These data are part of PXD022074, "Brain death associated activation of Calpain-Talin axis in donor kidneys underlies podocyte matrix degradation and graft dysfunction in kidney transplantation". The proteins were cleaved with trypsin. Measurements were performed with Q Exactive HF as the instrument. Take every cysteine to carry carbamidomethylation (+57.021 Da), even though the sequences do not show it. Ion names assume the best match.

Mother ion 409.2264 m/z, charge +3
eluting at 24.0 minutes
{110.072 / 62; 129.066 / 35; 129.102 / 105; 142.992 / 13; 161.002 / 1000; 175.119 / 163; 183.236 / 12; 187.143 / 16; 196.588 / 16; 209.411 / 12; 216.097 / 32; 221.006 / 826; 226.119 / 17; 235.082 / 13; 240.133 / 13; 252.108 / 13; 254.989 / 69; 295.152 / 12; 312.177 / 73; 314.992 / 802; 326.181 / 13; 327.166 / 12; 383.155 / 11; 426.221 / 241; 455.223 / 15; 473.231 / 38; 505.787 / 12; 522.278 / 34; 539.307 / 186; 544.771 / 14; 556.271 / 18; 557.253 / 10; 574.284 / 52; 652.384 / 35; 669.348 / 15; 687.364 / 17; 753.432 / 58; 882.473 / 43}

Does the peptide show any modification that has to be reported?
Nope.

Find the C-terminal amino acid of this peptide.
Arginine (R)

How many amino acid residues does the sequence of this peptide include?
Length: 10 residues.

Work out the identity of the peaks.
- 175.119: y1
- 312.177: y2
- 426.221: y3
- 539.307: y4
- 652.384: y5
- 753.432: y6
- 882.473: y7
- 505.787: y8^2
- 216.097: b2
- 473.231: b4
- 574.284: b5
- 687.364: b6
- 295.152: y2-17
- 522.278: y4-17
- 326.181: b3-18
- 327.166: b3-17
- 455.223: b4-18
- 556.271: b5-18
- 557.253: b5-17
- 669.348: b6-18
- 110.072: imm(H)

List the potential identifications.
- TNKETIINHR: 99%

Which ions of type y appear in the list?
y1, y2, y3, y4, y5, y6, y7 and y8.